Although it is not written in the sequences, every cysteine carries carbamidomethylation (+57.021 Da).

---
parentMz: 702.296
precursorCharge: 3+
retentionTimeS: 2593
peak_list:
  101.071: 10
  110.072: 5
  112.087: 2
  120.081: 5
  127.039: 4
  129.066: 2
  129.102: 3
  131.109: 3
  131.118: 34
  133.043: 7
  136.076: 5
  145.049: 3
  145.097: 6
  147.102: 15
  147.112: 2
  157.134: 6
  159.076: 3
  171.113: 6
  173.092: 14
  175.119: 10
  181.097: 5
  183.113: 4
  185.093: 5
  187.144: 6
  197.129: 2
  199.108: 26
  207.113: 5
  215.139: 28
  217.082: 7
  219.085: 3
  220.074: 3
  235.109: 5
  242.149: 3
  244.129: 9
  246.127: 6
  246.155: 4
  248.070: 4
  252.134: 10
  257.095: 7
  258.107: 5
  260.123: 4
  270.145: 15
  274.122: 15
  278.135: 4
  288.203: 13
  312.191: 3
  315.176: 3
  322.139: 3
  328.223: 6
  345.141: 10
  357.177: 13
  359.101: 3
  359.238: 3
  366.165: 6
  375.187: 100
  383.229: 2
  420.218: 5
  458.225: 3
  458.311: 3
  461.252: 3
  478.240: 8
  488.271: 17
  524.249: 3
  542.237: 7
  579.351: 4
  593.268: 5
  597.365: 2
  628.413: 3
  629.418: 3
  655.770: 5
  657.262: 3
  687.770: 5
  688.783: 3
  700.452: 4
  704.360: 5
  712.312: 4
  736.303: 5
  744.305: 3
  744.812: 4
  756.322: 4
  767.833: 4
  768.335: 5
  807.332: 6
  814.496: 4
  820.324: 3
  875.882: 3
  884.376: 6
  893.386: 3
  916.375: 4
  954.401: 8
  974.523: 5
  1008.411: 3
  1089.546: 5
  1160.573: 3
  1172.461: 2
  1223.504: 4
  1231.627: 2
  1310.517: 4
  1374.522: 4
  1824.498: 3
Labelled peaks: 175.119 y1 +R | 542.237 y4 +YGM(+15.99) | 657.262 y5 +D | 820.324 y6 +Y | 1374.522 y11 | 687.770 y11^2+ | 744.305 y12^2+ +L | 916.375 y15^2+ +SEQ | 274.122 b2 +LC | 315.176 y3-CH4SO | 478.240 y4-CH4SO | 593.268 y5-CH4SO | 756.322 y6-CH4SO | 893.386 y7-CH4SO | 1008.411 y8-CH4SO | 1223.504 y10-CH4SO | 655.770 y11-CH4SO^2+ | 712.312 y12-CH4SO^2+ | 884.376 y15-CH4SO^2+ | 246.127 a2 | 101.071 imm(Q) | 110.072 imm(H) | 112.087 imm(R-NH3) | 133.043 imm(C(cam)) | 136.076 imm(Y) | 744.812 y12^2+ M+1
Possible sequences:
1. LCSEQLSSQDHYDYGM(+15.99)R [very likely]
PTMs: oxidation on M16
Monoisotopic mass: 2103.8626 Da
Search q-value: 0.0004
Observed mass: 2103.866 Da
Order not fixed by the main ion series: L1-C2, S3-Q5, S7-H11, Y14-M16

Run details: Sampled organism(s): Chlamydomonas reinhardtii. Protease: trypsin. These are HCD spectra acquired on Q Exactive HF.